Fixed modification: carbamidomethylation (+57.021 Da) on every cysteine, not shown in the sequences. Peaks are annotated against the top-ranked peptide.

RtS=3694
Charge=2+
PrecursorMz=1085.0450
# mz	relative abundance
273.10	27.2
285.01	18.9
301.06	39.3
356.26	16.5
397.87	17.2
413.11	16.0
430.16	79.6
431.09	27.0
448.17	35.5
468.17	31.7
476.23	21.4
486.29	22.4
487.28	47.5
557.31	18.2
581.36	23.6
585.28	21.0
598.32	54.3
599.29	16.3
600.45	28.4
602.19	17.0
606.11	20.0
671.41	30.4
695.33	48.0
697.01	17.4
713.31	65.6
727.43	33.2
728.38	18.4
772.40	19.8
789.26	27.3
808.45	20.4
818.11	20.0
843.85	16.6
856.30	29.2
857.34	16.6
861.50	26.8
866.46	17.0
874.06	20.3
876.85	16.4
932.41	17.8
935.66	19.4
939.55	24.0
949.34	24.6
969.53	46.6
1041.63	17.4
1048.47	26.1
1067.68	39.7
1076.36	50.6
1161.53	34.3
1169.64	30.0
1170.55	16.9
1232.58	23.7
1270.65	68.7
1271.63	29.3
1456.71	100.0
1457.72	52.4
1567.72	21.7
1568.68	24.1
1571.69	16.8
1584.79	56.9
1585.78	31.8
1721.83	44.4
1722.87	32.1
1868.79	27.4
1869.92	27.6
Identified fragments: [(598.32, "y5"), (727.43, "y6"), (856.30, "y7"), (969.53, "y8"), (1169.64, "y10"), (1270.65, "y11"), (1456.71, "y12"), (1584.79, "y13"), (1721.83, "y14"), (861.50, "y14²⁺"), (1868.79, "y15"), (301.06, "b2"), (448.17, "b3"), (713.31, "b5"), (1571.69, "b12"), (581.36, "y5-NH3"), (476.23, "y8-H2O²⁺"), (1567.72, "y13-NH3"), (430.16, "b3-H2O"), (695.33, "b5-H2O"), (273.10, "a2"), (557.31, "a4"), (585.28, "b4 or y10²⁺"), (1076.36, "parent-H2O²⁺"), (431.09, "b3-H2O 13C"), (599.29, "y5 13C"), (728.38, "y6 13C"), (857.34, "y7 13C"), (1170.55, "y10 13C"), (1271.63, "y11 13C"), (1457.72, "y12 13C"), (1568.68, "y13-NH3 13C"), (1585.78, "y13 13C"), (1722.87, "y14 13C"), (1869.92, "y15 13C")]
Proposed sequence: HYFHQWTSLLEEPNVIR, 0.99
PTMs: none
Molecular formula: C101H145N27O27
Monoisotopic mass: 2168.0803 Da
Mass error: -2.2 ppm
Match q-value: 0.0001
Protein match: Nebulin (NEB, P20929)
Precursor neutral mass: 2168.075 Da

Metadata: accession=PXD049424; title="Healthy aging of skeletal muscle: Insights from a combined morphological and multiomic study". This one is from Homo sapiens. Sample details: material: skeletal muscle biopsy; clinical group: healthy (no neuromuscular disorder); extract: whole tissue protein lysate, tryptic digest. Proteins were digested with trypsin. Instrument = Orbitrap Fusion Lumos; fragmentation = HCD. Fragments were measured at unit resolution, so match them within 0.5 m/z.